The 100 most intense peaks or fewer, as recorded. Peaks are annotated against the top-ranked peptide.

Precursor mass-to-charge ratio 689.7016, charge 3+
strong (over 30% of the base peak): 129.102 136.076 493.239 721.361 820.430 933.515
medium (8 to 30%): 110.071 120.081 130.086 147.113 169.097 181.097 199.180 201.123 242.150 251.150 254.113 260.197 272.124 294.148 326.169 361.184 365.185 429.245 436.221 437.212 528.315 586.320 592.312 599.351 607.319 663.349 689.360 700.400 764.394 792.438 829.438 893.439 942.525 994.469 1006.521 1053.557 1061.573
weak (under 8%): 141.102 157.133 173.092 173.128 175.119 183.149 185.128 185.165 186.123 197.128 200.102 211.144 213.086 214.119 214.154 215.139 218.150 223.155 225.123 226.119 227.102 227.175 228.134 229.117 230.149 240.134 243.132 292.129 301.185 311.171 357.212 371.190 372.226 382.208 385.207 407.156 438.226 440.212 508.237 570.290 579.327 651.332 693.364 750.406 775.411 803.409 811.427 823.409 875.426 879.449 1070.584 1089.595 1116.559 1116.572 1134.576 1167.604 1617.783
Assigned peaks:
y1 +K: 147.113
y2 +M[+15.9949]: 294.148
y3 +A: 365.185
y4 +A: 436.221
y5 +G: 493.239
y6 +V: 592.312
y7 +A: 663.349
y8 +T: 764.394
y9 +E: 893.439
y10 +L: 1006.521
y11 +Q: 1134.576
b2 +HL: 251.150
b4 +AD: 437.212
b6 +GL: 607.319
b7 +N: 721.361
b7^2+: 361.184
b8 +V: 820.430
b9 +I: 933.515
b10 +Q: 1061.573
y1-H2O: 129.102
y1-NH3: 130.086
y2-CH4SO: 230.149
y3-CH4SO: 301.185
y4-CH4SO: 372.226
y5-CH4SO: 429.245
y6-CH4SO: 528.315
y7-CH4SO: 599.351
y8-CH4SO: 700.400
y9-CH4SO: 829.438
y9-H2O: 875.426
y10-CH4SO: 942.525
y11-CH4SO: 1070.584
y11-H2O: 1116.572
b8-NH3: 803.409
a2: 223.155
a6: 579.327
a7: 693.364
a8: 792.438
internal LA-CO: 157.133
internal TA: 173.092
internal LA: 185.128
internal NV-CO: 186.123
internal GAA: 200.102
internal NV: 214.119
internal IQ-CO: 214.154
internal LE-CO: 215.139
internal LE-H2O: 225.123
internal LN: 228.134
internal IQ: 242.150
internal LE: 243.132
internal QLE: 371.190
H immonium: 110.071
Top hit: HLADGLNVIQLETAVGAAM[+15.9949]K
Match confidence: 0.99
Mods: oxidation on M19 | Formula: C89H151N25O29S | Theoretical neutral mass: 2066.0830 Da | Precursor mass error: -0.0 ppm | Share of listed intensity explained: 68% | Cleavages seen: 16 of 19 | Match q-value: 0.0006 | Precursor neutral mass: 2066.083 Da

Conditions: The study covers Spodoptera frugiperda and Trichoplusia ni. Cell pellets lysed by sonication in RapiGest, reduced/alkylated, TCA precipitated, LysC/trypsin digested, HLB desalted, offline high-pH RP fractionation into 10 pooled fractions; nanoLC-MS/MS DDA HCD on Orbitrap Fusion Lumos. Sample details: strain: Sf21; material: cells; extract: tryptic peptides, high pH reversed-phase prefractionated; method: MaxQuant Andromeda peak list, HCD FTMS. Proteins were subjected to digestion with trypsin. Peaks come from MaxQuant's processed lists, in which most multiply charged fragments are given as 1+.